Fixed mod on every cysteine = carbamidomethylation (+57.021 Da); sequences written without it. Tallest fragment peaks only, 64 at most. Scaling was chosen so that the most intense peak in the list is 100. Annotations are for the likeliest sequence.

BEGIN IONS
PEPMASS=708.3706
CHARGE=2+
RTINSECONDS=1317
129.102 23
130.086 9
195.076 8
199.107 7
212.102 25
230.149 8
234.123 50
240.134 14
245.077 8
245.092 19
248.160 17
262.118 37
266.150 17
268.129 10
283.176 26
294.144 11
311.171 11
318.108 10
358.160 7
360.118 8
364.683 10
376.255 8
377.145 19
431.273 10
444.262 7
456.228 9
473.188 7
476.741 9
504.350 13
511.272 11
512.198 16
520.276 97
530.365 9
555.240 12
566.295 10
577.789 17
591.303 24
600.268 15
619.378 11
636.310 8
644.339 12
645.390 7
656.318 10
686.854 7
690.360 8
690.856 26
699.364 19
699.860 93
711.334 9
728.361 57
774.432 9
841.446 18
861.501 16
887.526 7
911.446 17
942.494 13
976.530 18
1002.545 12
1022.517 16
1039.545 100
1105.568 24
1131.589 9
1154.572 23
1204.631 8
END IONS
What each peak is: 248.160 = y2, 376.255 = y3, 504.350 = y4, 619.378 = y5, 861.501 = y7, 976.530 = y8, 1105.568 = y9, 1204.631 = y10, 212.102 = b2, 311.171 = b3, 555.240 = b5, 129.102 = y1-H2O, 130.086 = y1-NH3, 230.149 = y2-H2O, 195.076 = b2-NH3, 294.144 = b3-NH3, 283.176 = a3, 699.364 = parent-H2O(2+), 699.860 = parent-NH3(2+), 358.160 = int EDL, 473.188 = int DLED
Ranking:
- [Delta:H(2)C(2)]-QGVEDLEDKKTK (prob. 0.60)
- other (prob. 0.40)
Neutral mass: 1414.727 Da

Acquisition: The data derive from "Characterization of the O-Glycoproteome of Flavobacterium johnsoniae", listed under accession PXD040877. This one is from Flavobacterium johnsoniae UW101. Conditions of this sample: strain: UW101; extract: SDS-PAGE gel bands, trypsin digest. Digested with trypsin. The data come from Orbitrap Fusion Lumos.